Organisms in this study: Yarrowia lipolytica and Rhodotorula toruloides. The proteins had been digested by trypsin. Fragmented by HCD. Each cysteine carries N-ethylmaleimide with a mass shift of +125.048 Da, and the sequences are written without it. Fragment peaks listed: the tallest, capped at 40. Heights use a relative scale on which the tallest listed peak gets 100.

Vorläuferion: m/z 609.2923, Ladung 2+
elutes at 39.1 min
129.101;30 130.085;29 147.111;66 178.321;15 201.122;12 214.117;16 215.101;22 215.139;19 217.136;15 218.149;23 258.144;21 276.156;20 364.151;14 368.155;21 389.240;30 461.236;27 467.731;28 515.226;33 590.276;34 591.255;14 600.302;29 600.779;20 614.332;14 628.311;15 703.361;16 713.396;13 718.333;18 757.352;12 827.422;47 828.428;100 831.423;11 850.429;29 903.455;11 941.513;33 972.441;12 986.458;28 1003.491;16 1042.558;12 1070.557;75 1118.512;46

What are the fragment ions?
y1 147.111, y2 218.149, y4 461.236, y5 590.276, y6 703.361, y7 850.429, y8 1003.491, y9 1118.512, b2 215.101, b3 368.155, b4 515.226, b5 628.311, b6 757.352, y1-H2O 129.101, y1-NH3 130.085, y2-NH3 201.122, y8-NH3 986.458, parent-NH3^2 600.779

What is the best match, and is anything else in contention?
1. VDH[Oxidation]FLENEAK - strong, 90%

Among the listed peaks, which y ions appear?
y1, y2, y4, y5, y6, y7, y8 and y9.

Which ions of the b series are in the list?
b2, b3, b4, b5 and b6.